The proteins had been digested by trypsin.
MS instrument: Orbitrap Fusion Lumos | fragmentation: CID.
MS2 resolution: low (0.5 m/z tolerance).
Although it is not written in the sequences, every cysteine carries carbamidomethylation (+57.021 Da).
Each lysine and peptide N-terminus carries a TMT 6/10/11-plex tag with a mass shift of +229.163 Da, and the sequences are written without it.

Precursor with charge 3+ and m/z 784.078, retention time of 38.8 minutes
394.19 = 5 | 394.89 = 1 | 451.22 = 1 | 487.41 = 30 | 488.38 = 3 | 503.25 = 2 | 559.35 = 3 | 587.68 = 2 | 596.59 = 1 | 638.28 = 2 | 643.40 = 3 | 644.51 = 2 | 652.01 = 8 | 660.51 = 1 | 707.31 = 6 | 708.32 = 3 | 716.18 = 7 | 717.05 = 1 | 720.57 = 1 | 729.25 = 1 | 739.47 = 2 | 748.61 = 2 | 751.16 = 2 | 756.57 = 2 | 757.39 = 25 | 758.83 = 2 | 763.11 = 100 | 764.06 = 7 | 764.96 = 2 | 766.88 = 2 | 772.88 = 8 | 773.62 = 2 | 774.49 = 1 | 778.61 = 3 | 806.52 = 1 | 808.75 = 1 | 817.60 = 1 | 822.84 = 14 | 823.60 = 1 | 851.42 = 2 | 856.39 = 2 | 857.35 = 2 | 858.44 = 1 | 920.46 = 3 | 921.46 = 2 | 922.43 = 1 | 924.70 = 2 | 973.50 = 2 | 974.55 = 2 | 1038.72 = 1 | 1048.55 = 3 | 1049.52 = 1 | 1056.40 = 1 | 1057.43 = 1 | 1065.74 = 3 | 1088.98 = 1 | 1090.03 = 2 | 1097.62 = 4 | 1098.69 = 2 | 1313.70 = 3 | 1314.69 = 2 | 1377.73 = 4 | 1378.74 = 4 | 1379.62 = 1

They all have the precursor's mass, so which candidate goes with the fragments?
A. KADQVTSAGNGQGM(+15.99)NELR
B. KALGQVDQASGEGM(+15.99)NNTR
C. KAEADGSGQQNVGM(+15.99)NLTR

Selected: C, KAEADGSGQQNVGM(+15.99)NLTR. Counting the matched b and y ions gives 7 for A, 5 for B and 20 for C.

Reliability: 99%
Labelled peaks: 394.19 = b3++ | 487.41 = b5++ | 652.01 = b9++ or y12-H2O++ | 707.31 = y6+ | 708.32 = y6+ M+1 | 716.18 = b10++ | 772.88 = b11++ | 822.84 = b12++ | 920.46 = y8+ | 921.46 = y8+ M+1 | 924.70 = b14++ | 973.50 = b5+ | 974.55 = b5+ M+1 | 1048.55 = y9+ | 1049.52 = y9+ M+1 | 1377.73 = y13+ | 1378.74 = y13+ M+1